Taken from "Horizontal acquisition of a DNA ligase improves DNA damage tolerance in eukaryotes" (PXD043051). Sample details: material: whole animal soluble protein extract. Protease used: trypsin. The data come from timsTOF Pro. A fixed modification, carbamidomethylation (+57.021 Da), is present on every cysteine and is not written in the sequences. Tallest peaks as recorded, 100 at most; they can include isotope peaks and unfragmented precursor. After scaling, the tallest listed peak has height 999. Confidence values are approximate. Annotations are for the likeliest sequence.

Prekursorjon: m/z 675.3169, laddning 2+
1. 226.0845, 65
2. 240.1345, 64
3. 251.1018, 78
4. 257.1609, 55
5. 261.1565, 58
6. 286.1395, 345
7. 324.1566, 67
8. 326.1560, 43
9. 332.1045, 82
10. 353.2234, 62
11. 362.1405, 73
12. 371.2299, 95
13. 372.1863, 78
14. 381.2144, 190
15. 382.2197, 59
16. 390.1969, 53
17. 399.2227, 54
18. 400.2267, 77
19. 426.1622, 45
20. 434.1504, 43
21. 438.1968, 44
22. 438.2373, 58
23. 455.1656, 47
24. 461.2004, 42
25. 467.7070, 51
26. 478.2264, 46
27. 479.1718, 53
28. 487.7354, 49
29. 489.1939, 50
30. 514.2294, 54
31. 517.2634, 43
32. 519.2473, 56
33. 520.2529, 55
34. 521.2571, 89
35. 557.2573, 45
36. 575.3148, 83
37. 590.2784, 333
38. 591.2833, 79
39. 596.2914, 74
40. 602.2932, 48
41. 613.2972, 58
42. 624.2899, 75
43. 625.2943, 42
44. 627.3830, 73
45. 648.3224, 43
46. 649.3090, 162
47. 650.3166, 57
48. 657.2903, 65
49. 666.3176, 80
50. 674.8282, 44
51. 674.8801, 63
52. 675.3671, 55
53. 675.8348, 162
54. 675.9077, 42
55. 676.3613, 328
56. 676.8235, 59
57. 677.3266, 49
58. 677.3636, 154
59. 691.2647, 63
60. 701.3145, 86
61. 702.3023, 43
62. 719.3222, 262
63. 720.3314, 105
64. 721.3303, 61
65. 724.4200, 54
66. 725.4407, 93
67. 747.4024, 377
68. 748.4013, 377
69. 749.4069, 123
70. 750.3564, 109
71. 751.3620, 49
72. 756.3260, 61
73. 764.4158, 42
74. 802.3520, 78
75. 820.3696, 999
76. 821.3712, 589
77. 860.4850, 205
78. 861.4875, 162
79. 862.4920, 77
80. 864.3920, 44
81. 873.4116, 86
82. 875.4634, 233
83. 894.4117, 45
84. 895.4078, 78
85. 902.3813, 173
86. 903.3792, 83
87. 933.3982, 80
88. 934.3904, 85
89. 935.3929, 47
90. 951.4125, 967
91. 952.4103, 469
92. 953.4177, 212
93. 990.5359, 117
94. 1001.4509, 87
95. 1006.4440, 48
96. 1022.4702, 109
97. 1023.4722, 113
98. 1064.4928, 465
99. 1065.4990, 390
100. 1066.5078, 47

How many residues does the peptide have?
Residue count: 12.

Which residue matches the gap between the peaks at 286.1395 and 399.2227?
The difference is 113.0832, which corresponds to leucine or isoleucine (L/I), residue mass 113.0841.

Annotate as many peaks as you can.
y2	261.1565
y3	390.1969
y4	519.2473
y5	590.2784
y6	719.3222
y7	820.3696
y8	951.4125
y9	1064.4928
b3	286.1395
b4	399.2227
y3-H2O	372.1863
y6-H2O	701.3145
y6-NH3	702.3023
y7-H2O	802.3520
y8-H2O	933.3982
y8-NH3	934.3904
b4-H2O	381.2144
b6-H2O	613.2972
a4	371.2299
precursor-H2O++	666.3176
int(MTE)	362.1405
b4-H2O 13C	382.2197
y5 13C	591.2833
y6 13C	720.3314
y6 13C2	721.3303
y7 13C	821.3712
y8-NH3 13C	935.3929
y8 13C	952.4103
y8 13C2	953.4177
y9 13C	1065.4990
y9 13C2	1066.5078

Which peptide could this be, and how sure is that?
EGVLMTEAEENK
Confidence: 0.99
Could also be: none
Probably co-isolated: DYPNHQFVAGGSTQNTMR [z=3] - y5 649.3090, y6 750.3564, y8 894.4117, b7 902.3813, b8 1001.4509, y10 1022.4702